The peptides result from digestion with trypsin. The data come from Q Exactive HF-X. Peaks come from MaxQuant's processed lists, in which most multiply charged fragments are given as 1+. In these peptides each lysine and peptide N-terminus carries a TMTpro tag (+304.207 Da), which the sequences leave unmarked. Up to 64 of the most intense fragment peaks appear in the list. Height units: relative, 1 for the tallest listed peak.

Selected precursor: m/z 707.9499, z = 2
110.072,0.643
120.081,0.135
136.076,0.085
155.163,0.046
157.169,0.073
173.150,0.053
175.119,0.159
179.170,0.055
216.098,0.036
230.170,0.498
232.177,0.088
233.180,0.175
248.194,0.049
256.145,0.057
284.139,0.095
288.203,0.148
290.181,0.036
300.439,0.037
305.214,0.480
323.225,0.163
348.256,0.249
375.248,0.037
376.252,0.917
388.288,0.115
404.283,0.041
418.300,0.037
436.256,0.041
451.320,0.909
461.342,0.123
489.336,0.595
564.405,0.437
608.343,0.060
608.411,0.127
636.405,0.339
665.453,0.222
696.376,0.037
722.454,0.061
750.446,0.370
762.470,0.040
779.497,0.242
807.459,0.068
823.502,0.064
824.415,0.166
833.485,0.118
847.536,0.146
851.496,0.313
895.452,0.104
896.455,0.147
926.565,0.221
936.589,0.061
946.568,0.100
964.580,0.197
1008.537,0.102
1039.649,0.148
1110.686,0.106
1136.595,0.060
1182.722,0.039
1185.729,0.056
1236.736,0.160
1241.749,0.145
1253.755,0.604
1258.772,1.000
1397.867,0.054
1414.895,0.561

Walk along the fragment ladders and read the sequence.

The precursor ion (m/z 707.9499, charge 2+) has a neutral mass of 1413.885 Da.

y series, C-terminal residue first, counted from water plus a proton (19.018):
y1 451.320: +432.302 = K(+304.21)
y2 564.405: +113.085 = L/I
y3 665.453: +101.048 = T
y4 779.497: +114.044 = N
y5 926.565: +147.068 = F
y6 1039.649: +113.084 = L/I
From: last y ion; to: whole peptide (MH+); difference: 375.24 = A with the terminal +304.21

Beginning at a proton (1.007), read the b ions from the N-terminus:
b1 376.252: +375.245 = A with the terminal +304.21
b2 489.336: +113.084 = L/I
b3 636.405: +147.069 = F
b4 750.446: +114.041 = N
b5 851.496: +101.050 = T
b6 964.580: +113.084 = L/I
From the final b ion to the whole peptide (MH+ minus water): 432.30 = K(+304.21)

Matched to ALFNTLK, 1413.884 Da calc. The masses do not tell L from I, so that choice is not read from the ladders.

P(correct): 0.99
Peak identities:
120.08  immonium F
216.10  int. NT
305.21  intact tag
348.26  a(1)
376.25  b(1)
451.32  y(1)
461.34  a(2)
489.34  b(2)
564.41  y(2)
608.41  a(3)
636.41  b(3)
665.45  y(3)
722.45  a(4)
750.45  b(4)
762.47  y(4)-NH3
779.50  y(4)
823.50  a(5)
833.49  b(5)-H2O
851.50  b(5)
926.57  y(5)
936.59  a(6)
946.57  b(6)-H2O
964.58  b(6)
1039.65  y(6)
1414.90  precursor